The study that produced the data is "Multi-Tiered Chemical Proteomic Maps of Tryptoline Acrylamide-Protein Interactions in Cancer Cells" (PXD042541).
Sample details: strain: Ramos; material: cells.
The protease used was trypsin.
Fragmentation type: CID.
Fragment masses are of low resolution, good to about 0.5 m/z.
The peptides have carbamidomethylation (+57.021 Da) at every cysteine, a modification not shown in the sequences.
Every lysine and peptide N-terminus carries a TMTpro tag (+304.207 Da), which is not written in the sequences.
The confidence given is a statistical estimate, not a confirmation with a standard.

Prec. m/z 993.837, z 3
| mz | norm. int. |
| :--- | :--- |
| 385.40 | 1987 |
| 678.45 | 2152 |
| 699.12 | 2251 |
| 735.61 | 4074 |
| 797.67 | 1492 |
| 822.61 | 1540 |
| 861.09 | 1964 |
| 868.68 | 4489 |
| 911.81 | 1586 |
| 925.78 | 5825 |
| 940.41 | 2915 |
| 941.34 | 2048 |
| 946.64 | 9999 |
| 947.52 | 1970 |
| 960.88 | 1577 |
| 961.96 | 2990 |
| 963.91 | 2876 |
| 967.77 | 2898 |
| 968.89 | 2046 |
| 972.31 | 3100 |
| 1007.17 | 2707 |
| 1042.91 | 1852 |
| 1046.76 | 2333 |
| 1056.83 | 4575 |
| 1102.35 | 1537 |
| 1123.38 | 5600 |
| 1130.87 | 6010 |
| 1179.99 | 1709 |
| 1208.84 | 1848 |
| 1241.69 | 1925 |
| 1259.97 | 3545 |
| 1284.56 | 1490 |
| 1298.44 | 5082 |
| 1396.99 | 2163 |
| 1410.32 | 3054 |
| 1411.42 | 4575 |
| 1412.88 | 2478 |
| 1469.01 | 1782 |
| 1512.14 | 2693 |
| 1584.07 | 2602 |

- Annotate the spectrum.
  - y3, 385.40
- y7, 797.67
- y8, 868.68
- y9, 967.77
- y10, 1130.87
- y11, 1259.97
- y12, 1396.99
- y12²⁺, 699.12
- y17²⁺, 972.31
- y21²⁺, 1123.38
- b4, 735.61
- b5, 822.61
- b10, 1208.84
- b12, 1469.01
- b13, 1584.07
- b14²⁺, 861.09
- b15²⁺, 925.78
- b17²⁺, 1056.83
- b21²⁺, 1241.69
- b22²⁺, 1298.44
- y9 isotope, 968.89

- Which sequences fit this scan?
  AMIDSGASGNFIDHEYVAQNGIPLR (0.99)

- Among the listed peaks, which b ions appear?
  b4, b5, b10, b12, b13, b14, b15, b17, b21 and b22.

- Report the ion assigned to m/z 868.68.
  The ion at m/z 868.68 is y8, corresponding to the last 8 residues (AQNGIPLR), charge 1+.